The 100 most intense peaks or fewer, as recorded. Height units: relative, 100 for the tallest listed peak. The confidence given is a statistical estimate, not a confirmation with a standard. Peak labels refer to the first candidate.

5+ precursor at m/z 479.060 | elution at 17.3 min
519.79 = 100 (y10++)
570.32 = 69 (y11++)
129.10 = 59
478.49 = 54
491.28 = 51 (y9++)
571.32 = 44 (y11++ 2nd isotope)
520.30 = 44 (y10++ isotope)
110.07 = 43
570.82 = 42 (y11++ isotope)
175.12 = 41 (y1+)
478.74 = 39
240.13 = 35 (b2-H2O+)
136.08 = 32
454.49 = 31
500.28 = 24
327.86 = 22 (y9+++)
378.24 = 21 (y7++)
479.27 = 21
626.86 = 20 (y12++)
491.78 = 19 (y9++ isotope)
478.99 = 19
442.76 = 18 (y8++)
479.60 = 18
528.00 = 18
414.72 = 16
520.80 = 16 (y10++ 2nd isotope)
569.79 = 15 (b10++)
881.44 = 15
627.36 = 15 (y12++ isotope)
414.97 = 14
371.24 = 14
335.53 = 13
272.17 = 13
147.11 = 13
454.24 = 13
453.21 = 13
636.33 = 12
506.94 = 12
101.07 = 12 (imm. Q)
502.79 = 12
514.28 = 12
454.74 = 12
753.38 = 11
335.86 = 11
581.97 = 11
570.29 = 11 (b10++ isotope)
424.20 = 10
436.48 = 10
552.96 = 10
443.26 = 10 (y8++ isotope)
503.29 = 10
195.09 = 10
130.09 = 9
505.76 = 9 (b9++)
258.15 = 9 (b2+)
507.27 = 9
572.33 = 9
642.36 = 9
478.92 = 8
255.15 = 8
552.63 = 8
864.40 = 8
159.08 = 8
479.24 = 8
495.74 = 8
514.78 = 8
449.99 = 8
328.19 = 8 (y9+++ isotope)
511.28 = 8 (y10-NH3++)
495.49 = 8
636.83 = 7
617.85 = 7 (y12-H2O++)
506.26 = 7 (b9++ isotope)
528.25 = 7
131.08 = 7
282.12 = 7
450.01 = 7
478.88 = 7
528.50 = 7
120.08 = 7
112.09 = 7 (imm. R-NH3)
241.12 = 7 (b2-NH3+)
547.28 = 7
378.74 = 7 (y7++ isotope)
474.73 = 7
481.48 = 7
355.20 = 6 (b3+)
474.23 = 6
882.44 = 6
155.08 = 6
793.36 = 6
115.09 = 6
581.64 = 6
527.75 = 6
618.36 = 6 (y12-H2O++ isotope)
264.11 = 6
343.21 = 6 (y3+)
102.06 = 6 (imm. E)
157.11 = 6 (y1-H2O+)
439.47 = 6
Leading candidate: KEPPKEETAQLTGPEAGRKPAR selected as M+1 65%; else KEPPKEETAQ[Deamidated]LTGPEAGRKPAR 20%
Either deamidation, or the instrument picked a heavier isotope.
Organism: Homo sapiens
Measured neutral mass: 2390.264 Da (M+1 peak)

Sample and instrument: The sample is from Homo sapiens. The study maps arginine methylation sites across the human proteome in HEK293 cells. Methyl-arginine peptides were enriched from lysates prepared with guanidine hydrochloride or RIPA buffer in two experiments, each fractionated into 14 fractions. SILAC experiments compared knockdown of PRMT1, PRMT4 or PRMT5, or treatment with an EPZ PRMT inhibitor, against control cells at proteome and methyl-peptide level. The sample: strain: HEK293; material: cells; fraction: 03. The digest was prepared with trypsin. Fragmented using HCD.